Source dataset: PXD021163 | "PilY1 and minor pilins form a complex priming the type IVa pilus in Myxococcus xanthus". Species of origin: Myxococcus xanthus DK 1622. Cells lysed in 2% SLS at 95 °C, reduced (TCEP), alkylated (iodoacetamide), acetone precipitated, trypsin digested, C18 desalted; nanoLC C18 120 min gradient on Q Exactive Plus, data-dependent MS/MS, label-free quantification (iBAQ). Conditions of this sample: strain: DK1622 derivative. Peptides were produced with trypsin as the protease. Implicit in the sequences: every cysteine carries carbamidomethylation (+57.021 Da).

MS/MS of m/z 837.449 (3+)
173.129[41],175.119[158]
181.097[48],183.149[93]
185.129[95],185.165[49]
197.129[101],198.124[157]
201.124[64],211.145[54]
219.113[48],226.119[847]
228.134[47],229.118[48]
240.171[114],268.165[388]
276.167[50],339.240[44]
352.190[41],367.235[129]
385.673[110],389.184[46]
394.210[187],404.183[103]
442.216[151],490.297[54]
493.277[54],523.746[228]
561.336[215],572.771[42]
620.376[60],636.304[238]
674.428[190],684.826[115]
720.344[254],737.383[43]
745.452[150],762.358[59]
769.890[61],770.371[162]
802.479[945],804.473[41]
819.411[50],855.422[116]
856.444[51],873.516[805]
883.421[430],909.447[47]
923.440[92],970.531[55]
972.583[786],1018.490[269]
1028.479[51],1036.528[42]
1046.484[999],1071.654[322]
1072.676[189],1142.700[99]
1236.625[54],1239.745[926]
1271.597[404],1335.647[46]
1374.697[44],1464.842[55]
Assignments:
| m/z | ion |
|---|---|
| 175.119 | y1 |
| 276.167 | y2 |
| 490.297 | y4 |
| 561.336 | y5 |
| 674.428 | y6 |
| 745.452 | y7 |
| 802.479 | y8 |
| 873.516 | y9 |
| 972.583 | y10 |
| 1071.654 | y11 |
| 1142.700 | y12 |
| 1239.745 | y13 |
| 620.376 | y13 2+ |
| 1464.842 | y15 |
| 385.673 | b7 2+ |
| 883.421 | b8 |
| 442.216 | b8 2+ |
| 1046.484 | b9 |
| 523.746 | b9 2+ |
| 1271.597 | b11 |
| 636.304 | b11 2+ |
| 684.826 | b12 2+ |
| 720.344 | b13 2+ |
| 769.890 | b14 2+ |
| 819.411 | b15 2+ |
| 404.183 | b3-H2O |
| 1028.479 | b9-H2O |
| 855.422 | a8 |
| 1018.490 | a9 |
| 185.129 | internal AL |
| 198.124 | internal PQ-CO |
| 226.119 | internal PQ |
| 228.134 | internal GGL |
| 268.165 | internal PAV |
| 367.235 | internal PAVV |
| 389.184 | internal YPQ |
| 394.210 | internal PQPA |
| 493.277 | internal PQPAV |
Proposed sequence: HFHSFGGLYPQPAVVAGALATITR (firm, 99%)
Modifications: none; Calculated monoisotopic mass: 2509.3230 Da; Share of listed intensity explained: 86%; Backbone bonds with an ion: 15 of 23; Protein: Non-ribosomal peptide synthetase/polyketide synthase (MXAN_3779, Q1D5W2); Position in protein: 8185-8208; Precursor neutral mass: 2509.325 Da; Order not fixed by the main ion series: H1-G7, P10-Q11, T21-I22